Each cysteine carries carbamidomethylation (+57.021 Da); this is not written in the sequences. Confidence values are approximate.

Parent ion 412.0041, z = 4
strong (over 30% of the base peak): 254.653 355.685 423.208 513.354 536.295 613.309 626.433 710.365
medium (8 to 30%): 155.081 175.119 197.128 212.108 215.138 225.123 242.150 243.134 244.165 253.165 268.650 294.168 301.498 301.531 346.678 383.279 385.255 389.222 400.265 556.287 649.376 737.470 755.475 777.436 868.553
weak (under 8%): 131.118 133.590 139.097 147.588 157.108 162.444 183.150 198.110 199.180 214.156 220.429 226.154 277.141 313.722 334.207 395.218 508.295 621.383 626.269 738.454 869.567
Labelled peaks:
* 147.588 = b2^2+
* 212.108 = b3^2+
* 214.156 = int. LQ-CO
* 215.138 = int. EI-CO
* 225.123 = int. EI-H2O
* 226.154 = y2-H2O
* 242.150 = int. LQ
* 243.134 = int. EI
* 244.165 = y2
* 268.650 = b4^2+
* 277.141 = b2-NH3
* 294.168 = b2
* 313.722 = y5^2+
* 383.279 = int. LLR
* 389.222 = b6^2+
* 395.218 = a3
* 400.265 = y3
* 423.208 = b3
* 508.295 = a4
* 513.354 = y4
* 536.295 = b4
* 621.383 = a5
* 626.433 = y5
* 649.376 = b5
* 737.470 = y6-H2O
* 738.454 = y6-NH3
* 755.475 = y6
* 777.436 = b6
* 868.553 = y7
Assignment: RHEILQLELLRPK
Certainty: 0.99
Alternative assignments: n/a
Molecular formula: C74H129N23O19; Calculated monoisotopic mass: 1643.9835 Da; Precursor mass error: +2.3 ppm; Share of listed intensity explained: 50%; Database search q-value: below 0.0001; Residues whose order the peaks leave open: R1-H2, P12-K13

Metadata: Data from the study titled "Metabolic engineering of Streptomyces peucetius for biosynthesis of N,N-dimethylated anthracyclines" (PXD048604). Species: Streptomyces peucetius subsp. caesius. Protein cleavage by trypsin. Spectra from Q Exactive HF, fragmentation method HCD.